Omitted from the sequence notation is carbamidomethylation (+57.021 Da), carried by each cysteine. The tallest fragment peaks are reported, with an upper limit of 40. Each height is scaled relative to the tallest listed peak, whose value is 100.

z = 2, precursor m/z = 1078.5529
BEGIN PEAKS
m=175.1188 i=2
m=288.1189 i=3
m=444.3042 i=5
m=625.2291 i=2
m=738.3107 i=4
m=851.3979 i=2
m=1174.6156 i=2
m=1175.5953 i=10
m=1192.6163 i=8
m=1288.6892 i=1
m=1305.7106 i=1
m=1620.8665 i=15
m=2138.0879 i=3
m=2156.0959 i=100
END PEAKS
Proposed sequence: ISGYDAMIIPGGFAFGDRLR, probability 90%
Chemical formula: C98H150N26O27S
Precursor error: +1.3 ppm
Explained intensity: 89%
Protein: Phosphoribosylformylglycinamidine synthase subunit PurQ (purQ, A0A060HGZ6)
Position in protein: 39-58
Protein's organism: Nitrososphaera viennensis
Observed mass: 2155.091 Da
Order not fixed by the main ion series: I1-D5, A6-M7, P10-D17, R18-L19
Assigned peaks: 175.1188: y1, 444.3042: y3, 738.3107: b7, 851.3979: b8, 1174.6156: y11-H2O, 1192.6163: y11, 1288.6892: y12-NH3, 1305.7106: y12, 1620.8665: y15, 2156.0959: p

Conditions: Sample species: Nitrososphaera viennensis EN76. Sample conditions: strain: EN76; material: cells; treatment: copper limitation (TETA chelator); time: 13 days; extract: TRIzol protein extract. Proteolysis: trypsin. Instrument: Q Exactive Plus. The software merged each recognised isotope cluster into one peak at charge 1.